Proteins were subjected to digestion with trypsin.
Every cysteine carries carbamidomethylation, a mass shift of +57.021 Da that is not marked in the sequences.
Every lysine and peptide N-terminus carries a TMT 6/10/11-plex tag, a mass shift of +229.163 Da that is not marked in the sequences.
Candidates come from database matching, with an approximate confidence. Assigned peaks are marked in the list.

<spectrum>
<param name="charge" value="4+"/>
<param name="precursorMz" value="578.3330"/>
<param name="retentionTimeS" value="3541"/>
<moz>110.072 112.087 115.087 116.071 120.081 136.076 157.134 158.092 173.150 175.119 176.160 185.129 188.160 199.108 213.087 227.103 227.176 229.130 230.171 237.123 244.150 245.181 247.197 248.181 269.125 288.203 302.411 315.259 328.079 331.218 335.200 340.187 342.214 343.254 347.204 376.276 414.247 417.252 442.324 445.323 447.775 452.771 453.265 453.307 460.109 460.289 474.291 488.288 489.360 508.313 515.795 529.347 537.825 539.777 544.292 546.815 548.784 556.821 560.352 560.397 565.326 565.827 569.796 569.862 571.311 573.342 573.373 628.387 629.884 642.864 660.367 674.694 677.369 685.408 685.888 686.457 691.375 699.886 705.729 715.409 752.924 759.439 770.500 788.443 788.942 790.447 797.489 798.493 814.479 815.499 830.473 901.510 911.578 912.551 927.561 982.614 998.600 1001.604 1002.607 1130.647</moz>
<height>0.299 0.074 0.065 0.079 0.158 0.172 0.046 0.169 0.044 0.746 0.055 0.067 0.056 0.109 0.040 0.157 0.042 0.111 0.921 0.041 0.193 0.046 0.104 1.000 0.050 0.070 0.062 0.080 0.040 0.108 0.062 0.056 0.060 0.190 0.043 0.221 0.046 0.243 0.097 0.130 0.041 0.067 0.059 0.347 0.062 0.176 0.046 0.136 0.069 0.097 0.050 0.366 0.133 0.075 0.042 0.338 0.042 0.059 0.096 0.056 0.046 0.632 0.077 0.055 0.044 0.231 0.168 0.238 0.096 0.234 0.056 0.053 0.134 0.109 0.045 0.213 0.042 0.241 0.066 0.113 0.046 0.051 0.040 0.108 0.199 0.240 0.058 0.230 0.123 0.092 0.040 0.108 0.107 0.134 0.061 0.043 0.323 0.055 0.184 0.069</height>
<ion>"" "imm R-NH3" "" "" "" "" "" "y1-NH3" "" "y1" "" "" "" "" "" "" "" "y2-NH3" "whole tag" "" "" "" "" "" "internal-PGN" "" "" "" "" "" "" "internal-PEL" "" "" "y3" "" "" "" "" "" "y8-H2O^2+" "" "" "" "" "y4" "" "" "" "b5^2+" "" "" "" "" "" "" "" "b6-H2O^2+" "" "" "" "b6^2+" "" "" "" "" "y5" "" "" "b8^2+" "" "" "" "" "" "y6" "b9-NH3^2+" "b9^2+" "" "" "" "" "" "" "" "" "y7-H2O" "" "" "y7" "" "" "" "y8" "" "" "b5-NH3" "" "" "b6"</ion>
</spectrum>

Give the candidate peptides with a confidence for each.
1. AKLEDDPGNPELILTAR (confident, 99%)
Likely co-fragmented peptide: LVADGLLAR, charge 2, m/z 578.87; its peaks: 442.324 [b2], 529.347 [y5], 628.387 [b4], 685.408 [b5], 715.409 [y7], 798.493 [b6], 814.479 [y8], 911.578 [b7], 982.614 [b8]